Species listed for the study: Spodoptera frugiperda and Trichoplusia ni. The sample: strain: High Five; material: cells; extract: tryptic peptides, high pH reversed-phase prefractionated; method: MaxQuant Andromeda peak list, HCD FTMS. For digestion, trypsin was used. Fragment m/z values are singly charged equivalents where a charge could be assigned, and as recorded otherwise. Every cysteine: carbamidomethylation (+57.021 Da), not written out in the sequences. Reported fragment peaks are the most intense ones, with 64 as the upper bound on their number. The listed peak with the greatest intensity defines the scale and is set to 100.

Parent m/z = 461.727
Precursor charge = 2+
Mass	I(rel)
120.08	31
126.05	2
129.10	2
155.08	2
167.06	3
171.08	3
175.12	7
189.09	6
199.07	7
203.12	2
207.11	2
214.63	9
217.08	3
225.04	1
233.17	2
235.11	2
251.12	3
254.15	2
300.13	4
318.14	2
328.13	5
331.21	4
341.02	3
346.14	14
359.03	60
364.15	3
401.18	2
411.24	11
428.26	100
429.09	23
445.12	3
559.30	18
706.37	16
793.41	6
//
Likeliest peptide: ESFMPGVR, probability 99%
Modified residues: none
Calculated mass: 921.4378 Da
Intensity explained: 67%
Bonds covered: 6 of 7
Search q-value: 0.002
From protein: mRNA-capping enzyme (LOC113501037, A0A7E5WAY4)
Position in protein: 236-243
Protein's organism: Trichoplusia ni
Precursor neutral mass: 921.439 Da
Fragment ions: 120.08 [immonium F]; 155.08 [int PG]; 175.12 [y1]; 189.09 [a2]; 199.07 [b2-H2O]; 207.11 [int SF-CO]; 214.63 [y4(2+)]; 217.08 [b2]; 235.11 [int SF]; 254.15 [int PGV]; 331.21 [y3]; 346.14 [b3-H2O]; 364.15 [b3]; 411.24 [y4-NH3]; 428.26 [y4]; 559.30 [y5]; 706.37 [y6]; 793.41 [y7]